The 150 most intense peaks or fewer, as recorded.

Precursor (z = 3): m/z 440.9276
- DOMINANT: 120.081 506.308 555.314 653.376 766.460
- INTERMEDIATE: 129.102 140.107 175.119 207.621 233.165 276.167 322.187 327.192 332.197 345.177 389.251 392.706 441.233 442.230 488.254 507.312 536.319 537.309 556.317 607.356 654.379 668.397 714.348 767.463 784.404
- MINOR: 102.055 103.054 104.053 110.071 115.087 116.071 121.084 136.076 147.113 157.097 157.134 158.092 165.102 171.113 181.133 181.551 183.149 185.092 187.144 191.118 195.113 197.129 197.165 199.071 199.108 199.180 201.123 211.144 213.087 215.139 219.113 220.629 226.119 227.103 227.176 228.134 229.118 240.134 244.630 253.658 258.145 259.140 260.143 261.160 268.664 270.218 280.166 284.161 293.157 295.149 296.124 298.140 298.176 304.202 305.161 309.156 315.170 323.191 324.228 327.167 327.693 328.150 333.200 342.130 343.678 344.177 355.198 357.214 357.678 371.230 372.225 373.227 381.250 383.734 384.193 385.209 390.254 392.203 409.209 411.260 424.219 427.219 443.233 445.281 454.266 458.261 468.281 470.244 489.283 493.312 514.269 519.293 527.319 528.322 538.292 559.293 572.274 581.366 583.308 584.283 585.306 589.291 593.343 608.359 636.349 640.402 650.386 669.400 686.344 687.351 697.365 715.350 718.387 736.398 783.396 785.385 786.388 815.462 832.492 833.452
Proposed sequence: KESPLLFK[Propionyl]FR (90%)
Chemical formula: C64H101N15O15; Calculated mass: 1319.7602 Da; Backbone bonds with an ion: 7 of 9; Protein's organism: Homo sapiens; Neutral mass: 1319.761 Da; Residues the ladder does not order: K1-E2, P4-L5
Fragment matches: E immonium (102.06) | F immonium (120.08) | F immonium 13C (121.08) | int. SP-CO (157.10) | y1-NH3+ (158.09) | y1+ (175.12) | int. PL-CO (183.15) | int. SP (185.09) | int. LL-CO (199.18) | int. PL (211.14) | int. LL (227.18) | int. LF-CO (233.17) | b2-H2O+ (240.13) | y3++ (253.66) | b2+ (258.15) | int. LF (261.16) | int. SPL-H2O (280.17) | int. SPL (298.18) | int. FK[Propionyl]-CO (304.20) | y2-NH3+ (305.16) | y2+ (322.19) | y2+ 13C (323.19) | int. PLL (324.23) | b3-H2O+ (327.17) | y4++ (327.19) | y4++ 13C (327.69) | b3-NH3+ (328.15) | int. FK[Propionyl] (332.20) | int. FK[Propionyl] 13C (333.20) | b3+ (345.18) | y5++ (383.73) | int. SPLL (411.26) | b4-H2O+ (424.22) | int. ESPL (427.22) | int. LFK[Propionyl] (445.28) | y3-NH3+ (489.28) | y3+ (506.31) | y3+ 13C (507.31) | a5+ (527.32) | a5+ 13C (528.32) | b5-H2O+ (537.31) | b5-NH3+ (538.29) | b5+ (555.31) | b5+ 13C (556.32) | y4-NH3+ (636.35) | a6+ (640.40) | b6-H2O+ (650.39) | y4+ (653.38) | y4+ 13C (654.38) | b6+ (668.40) | b6+ 13C (669.40) | y5+ (766.46) | y5+ 13C (767.46) | b7+ (815.46)

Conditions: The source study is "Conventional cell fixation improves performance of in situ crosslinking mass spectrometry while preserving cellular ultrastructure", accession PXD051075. The study covers Escherichia coli and Homo sapiens. Experimental condition: strain: A549; material: cells; treatment: no fixation; dose: 1 mM labeling reagent; time: 30 min labeling; medium: Ham's F-12K with 10% FBS. Proteins were digested with trypsin. Tandem mass spectra were obtained on Orbitrap Eclipse by means of HCD fragmentation.